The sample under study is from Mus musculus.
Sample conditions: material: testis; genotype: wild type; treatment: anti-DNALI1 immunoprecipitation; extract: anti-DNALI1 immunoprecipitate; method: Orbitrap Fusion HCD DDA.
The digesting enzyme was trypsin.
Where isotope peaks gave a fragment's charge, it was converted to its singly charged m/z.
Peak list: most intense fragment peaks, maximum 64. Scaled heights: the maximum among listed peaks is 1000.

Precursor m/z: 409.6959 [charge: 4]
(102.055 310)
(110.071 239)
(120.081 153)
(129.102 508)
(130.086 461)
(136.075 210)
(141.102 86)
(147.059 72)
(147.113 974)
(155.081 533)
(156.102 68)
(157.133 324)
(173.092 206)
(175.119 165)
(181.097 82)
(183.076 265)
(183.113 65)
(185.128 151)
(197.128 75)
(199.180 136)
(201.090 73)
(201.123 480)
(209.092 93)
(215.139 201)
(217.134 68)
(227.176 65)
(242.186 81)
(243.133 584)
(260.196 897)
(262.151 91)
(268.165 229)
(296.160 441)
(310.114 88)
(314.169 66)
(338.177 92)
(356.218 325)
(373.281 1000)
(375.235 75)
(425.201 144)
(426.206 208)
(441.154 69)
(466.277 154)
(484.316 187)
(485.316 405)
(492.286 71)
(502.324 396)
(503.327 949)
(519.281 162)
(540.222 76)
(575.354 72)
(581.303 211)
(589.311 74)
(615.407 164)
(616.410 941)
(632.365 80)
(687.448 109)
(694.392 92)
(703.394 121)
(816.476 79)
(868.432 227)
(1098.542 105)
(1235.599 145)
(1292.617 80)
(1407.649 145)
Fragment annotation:
* 110.071 = imm(H)
* 136.075 = imm(Y)
* 175.119 = y1
* 201.123 = a2
* 426.206 = y6-NH3^2
* 466.277 = y3
* 581.303 = y4
* 694.392 = y5
* 868.432 = y6
* 1098.542 = y8
* 1235.599 = y9
* 1292.617 = y10
* 1407.649 = y11
Hits:
1) DIDGHMVC(+71.04)LDKYR	0.75
Measured neutral mass: 1634.754 Da